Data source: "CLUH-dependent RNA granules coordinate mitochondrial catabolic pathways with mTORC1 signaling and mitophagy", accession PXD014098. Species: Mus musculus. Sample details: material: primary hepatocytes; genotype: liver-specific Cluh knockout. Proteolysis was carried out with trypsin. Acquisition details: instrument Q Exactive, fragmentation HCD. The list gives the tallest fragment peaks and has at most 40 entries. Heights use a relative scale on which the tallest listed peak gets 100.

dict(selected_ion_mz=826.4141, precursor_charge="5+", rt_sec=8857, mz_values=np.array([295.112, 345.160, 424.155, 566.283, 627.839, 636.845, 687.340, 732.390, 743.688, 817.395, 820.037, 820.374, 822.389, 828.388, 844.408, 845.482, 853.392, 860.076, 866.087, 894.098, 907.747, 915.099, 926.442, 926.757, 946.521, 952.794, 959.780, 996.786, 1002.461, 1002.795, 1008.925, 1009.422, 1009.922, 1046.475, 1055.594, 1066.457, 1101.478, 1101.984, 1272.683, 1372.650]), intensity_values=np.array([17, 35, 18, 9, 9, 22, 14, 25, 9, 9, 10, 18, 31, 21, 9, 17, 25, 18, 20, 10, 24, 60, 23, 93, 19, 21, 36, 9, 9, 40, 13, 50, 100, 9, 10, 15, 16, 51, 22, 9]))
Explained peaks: 915.099 (b26 3+), 732.390 (y7), 1272.683 (y12), 636.845 (y12 2+), 952.794 (b27 3+), 828.388 (b24 3+), 866.087 (b25 3+), 946.521 (y9), 845.482 (y8), 627.839 (y12-H2O 2+), 844.408 (b15 2+)
Best hit: EGRVIS[Formyl]HAISEHVEDAGVHSGDATLM[Oxidation]LPTQTISQGAIEK, probability 0.10; or EGRVISHAIS[Formyl]EHVEDAGVHSGDATLM[Oxidation]LPTQTISQGAIEK, probability 0.10; or something unlisted, probability 0.80